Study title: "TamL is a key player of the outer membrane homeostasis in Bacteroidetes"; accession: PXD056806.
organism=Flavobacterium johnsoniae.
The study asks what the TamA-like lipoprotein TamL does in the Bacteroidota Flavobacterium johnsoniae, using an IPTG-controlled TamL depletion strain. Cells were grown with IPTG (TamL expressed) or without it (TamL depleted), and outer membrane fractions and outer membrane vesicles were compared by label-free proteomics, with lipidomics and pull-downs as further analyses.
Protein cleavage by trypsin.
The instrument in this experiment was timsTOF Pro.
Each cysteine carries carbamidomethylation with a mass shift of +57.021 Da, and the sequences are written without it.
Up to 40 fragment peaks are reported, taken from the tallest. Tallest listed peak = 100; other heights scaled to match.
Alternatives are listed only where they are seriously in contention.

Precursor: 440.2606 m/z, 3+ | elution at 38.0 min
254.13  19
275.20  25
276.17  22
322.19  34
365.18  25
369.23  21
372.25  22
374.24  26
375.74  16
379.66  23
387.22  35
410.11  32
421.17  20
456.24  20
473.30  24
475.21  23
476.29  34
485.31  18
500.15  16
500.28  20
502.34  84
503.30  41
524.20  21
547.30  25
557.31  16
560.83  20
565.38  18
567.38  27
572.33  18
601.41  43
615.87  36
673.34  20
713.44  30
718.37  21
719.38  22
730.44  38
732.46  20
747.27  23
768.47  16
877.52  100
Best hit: AEIKFEVGGIKK (99%)
Modifications: none | Theoretical neutral mass: 1317.7656 Da | Precursor error: -4.3 ppm | Backbone bonds with an ion: 6 of 11
Fragment matches: [(275.20, "y2"), (485.31, "y5-NH3"), (502.34, "y5"), (503.30, "y9++"), (601.41, "y6"), (615.87, "y11-NH3++"), (718.37, "b6"), (730.44, "y7"), (877.52, "y8")]